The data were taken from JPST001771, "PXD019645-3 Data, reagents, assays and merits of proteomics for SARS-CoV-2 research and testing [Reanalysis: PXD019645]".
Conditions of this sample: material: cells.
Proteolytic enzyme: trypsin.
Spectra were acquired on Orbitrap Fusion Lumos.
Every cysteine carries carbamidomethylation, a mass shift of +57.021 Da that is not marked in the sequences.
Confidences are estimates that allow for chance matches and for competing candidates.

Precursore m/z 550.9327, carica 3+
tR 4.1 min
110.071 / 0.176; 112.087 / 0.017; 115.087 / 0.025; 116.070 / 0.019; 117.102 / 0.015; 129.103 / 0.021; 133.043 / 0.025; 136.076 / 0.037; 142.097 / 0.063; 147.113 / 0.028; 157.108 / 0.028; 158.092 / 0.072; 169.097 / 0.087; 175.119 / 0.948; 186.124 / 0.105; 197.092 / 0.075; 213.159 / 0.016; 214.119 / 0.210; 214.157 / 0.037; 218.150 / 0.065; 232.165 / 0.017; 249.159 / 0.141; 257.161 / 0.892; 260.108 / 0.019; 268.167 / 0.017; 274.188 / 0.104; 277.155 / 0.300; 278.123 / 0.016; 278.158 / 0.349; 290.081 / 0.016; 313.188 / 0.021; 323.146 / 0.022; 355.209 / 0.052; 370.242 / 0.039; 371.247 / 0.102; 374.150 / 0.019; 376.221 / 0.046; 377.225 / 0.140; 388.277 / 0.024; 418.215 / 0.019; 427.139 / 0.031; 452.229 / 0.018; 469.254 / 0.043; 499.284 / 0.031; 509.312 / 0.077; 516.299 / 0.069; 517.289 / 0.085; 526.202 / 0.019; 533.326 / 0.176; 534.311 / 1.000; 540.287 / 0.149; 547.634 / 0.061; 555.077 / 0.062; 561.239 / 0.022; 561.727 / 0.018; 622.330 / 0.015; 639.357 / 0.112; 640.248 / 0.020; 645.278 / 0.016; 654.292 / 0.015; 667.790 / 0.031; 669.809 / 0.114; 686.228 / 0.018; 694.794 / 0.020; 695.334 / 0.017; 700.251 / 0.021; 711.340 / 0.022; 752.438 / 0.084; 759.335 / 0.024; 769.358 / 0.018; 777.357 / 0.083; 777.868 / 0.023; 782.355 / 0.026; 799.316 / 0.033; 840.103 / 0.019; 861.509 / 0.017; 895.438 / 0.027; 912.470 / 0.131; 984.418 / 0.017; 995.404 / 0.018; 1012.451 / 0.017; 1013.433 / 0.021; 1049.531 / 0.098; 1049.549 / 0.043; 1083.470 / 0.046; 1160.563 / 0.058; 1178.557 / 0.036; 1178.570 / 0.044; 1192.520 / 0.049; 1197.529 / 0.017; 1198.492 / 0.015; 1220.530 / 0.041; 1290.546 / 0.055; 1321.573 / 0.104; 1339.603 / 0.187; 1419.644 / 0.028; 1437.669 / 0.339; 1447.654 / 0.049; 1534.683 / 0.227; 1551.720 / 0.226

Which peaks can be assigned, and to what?
y1 147.113
y2 218.150
y3 355.209
y4 469.254
y5 540.287
y6 639.357
y7 752.438
y8 912.470
y9 1049.531
y10 1178.570
y11++ 669.809
y12 1437.669
y13 1551.720
b2 214.119
b3 313.188
y1-H2O 129.103
y4-NH3 452.229
y6-NH3 622.330
y8-NH3 895.438
y10-H2O 1160.563
y11-NH3 1321.573
y12-H2O 1419.644
y13-NH3 1534.683
b2-NH3 197.092
b8-NH3 995.404
a2 186.124
int(ANH) 323.146
int(NVC) 374.150
int(CEH) 427.139
H immonium 110.071
C(cam) immonium 133.043

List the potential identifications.
VNVCEHCLVANHAK
Reliability: near certain, 99%
Alternatives: none found